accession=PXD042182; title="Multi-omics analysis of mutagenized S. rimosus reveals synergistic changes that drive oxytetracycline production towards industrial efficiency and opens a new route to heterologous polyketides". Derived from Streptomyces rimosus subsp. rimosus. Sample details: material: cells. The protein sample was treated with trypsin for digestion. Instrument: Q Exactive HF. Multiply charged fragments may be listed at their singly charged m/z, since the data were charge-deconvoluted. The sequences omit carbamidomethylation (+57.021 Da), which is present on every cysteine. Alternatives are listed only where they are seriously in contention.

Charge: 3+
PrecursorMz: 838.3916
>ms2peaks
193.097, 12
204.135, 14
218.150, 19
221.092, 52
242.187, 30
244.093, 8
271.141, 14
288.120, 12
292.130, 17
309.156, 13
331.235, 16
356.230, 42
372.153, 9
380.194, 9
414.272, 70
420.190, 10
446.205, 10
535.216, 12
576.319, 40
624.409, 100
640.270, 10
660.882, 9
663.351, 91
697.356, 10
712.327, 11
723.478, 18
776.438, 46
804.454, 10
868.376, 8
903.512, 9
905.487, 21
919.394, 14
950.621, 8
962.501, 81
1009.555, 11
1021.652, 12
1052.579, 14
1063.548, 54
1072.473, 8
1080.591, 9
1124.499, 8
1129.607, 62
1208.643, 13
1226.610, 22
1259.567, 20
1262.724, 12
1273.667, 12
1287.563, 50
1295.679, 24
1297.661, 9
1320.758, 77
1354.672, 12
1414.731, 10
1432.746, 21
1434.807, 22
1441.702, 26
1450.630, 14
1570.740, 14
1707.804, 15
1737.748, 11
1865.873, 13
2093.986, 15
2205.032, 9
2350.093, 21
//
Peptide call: YGAQDISAHESGAYTGEISGGMLAK
Match confidence: high
Mods: none
Theoretical neutral mass: 2512.1540 Da
Share of listed intensity explained: 51%
Bond coverage: 19 of 24
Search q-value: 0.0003
Protein match: Triosephosphate isomerase (tpiA2, A0ABY3ZA78)
Protein positions: 67-91
Neutral mass: 2512.153 Da
Annotation:
mz,ion
663.351,y7
962.501,y10
1063.548,y11
221.092,b2
1287.563,b13
776.438,y8
576.319,y6
1441.702,y15
1226.610,y12
905.487,y9
2350.093,y24
1259.567,a13
218.150,y2
292.130,b3
331.235,y3
2093.986,y21
1707.804,y17
1570.740,y16
1450.630,b14
1865.873,y19
288.120,internal-TGE
1354.672,y14
193.097,a2
535.216,b5
1737.748,b17
420.190,b4
2205.032,y22-NH3
372.153,internal-GAQD
244.093,internal-QD
1072.473,b10